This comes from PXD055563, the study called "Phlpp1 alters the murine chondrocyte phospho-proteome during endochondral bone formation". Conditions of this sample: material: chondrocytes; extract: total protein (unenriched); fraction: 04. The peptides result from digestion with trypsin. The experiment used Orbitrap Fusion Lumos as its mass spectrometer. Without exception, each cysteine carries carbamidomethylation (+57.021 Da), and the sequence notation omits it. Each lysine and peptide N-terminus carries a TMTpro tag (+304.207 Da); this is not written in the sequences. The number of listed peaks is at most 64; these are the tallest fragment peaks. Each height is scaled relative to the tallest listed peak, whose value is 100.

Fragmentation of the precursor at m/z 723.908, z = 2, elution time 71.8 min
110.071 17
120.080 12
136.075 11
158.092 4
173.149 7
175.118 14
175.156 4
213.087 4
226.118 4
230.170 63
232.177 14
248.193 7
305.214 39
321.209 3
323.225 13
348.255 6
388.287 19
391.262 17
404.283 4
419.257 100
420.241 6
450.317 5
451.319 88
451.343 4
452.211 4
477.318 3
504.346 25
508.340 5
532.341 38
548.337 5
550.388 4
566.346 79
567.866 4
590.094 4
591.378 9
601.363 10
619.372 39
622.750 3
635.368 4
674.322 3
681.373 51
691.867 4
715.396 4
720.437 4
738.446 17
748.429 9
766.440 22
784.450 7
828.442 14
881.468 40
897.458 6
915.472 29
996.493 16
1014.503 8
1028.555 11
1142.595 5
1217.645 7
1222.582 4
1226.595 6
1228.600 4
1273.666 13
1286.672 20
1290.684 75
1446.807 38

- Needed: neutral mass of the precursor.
  The m/z less the proton mass (1.00728), all multiplied by 2, is 1445.801 Da.

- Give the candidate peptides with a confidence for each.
  NISFN(deam)DK - very high

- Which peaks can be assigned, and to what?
  120.080 = F immonium, 305.214 = intact tag, 391.262 = a1, 419.257 = b1, 451.319 = y1, 504.346 = a2, 532.341 = b2, 548.337 = y2-H2O, 566.346 = y2, 591.378 = a3, 601.363 = b3-H2O, 619.372 = b3, 681.373 = y3, 715.396 = precursor-NH3^2, 738.446 = a4, 748.429 = b4-H2O, 766.440 = b4, 828.442 = y4, 881.468 = b5, 897.458 = y5-H2O, 915.472 = y5, 996.493 = b6, 1028.555 = y6, 1446.807 = precursor

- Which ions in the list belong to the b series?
  b1, b2, b3, b4, b5 and b6.

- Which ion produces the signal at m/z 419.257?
  Assignment for m/z 419.257: b1, i.e. the first residue (N), charge 1+.